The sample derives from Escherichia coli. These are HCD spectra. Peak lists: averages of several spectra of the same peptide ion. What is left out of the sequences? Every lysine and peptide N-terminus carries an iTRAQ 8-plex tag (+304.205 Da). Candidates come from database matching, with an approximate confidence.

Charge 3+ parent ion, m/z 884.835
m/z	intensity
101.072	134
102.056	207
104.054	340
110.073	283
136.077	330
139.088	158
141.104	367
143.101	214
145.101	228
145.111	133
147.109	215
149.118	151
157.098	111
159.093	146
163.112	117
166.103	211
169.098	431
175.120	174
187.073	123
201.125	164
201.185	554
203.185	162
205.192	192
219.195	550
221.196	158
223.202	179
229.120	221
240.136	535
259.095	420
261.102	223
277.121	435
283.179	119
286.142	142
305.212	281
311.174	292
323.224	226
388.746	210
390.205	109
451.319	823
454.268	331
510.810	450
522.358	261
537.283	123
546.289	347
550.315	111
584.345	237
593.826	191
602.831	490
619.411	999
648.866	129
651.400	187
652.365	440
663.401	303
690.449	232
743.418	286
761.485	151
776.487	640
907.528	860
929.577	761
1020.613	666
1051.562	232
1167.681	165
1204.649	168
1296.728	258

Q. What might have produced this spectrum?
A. TGSLIMIFEVEGAAPAAAPAK
Est. probability: 99%
Could also be: -

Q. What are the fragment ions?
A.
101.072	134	?
102.056	207	immonium E
104.054	340	immonium M
110.073	283	?
136.077	330	?
139.088	158	?
141.104	367	?
143.101	214	?
145.101	228	?
145.111	133	?
147.109	215	?
149.118	151	?
157.098	111	?
159.093	146	?
163.112	117	?
166.103	211	?
169.098	431	?
175.120	174	?
187.073	123	?
201.125	164	?
201.185	554	?
203.185	162	?
205.192	192	?
219.195	550	?
221.196	158	?
223.202	179	?
229.120	221	?
240.136	535	internal AAP
259.095	420	?
261.102	223	?
277.121	435	?
283.179	119	?
286.142	142	internal VEG
305.212	281	cleaved tag
311.174	292	internal AAPA
323.224	226	?
388.746	210	?
390.205	109	internal IFE
451.319	823	y1
454.268	331	?
510.810	450	?
522.358	261	y2
537.283	123	?
546.289	347	?
550.315	111	b3
584.345	237	?
593.826	191	?
602.831	490	?
619.411	999	y3
648.866	129	?
651.400	187	?
652.365	440	?
663.401	303	b4
690.449	232	y4
743.418	286	y13++
761.485	151	y5
776.487	640	b5
907.528	860	b6
929.577	761	y7
1020.613	666	b7
1051.562	232	?
1167.681	165	b8
1204.649	168	?
1296.728	258	b9

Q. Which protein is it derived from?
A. Dihydrolipoyllysine-residue acetyltransferase component of pyruvate dehydrogenase complex (aceF, P06959), residues 271 to 291.

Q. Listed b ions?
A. b3, b4, b5, b6, b7, b8 and b9.

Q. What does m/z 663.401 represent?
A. The peak at m/z 663.401 is the ion b4, which here means the first 4 residues (TGSL), charge 1+.

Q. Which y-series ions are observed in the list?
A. y1, y2, y3, y4, y5, y7 and y13.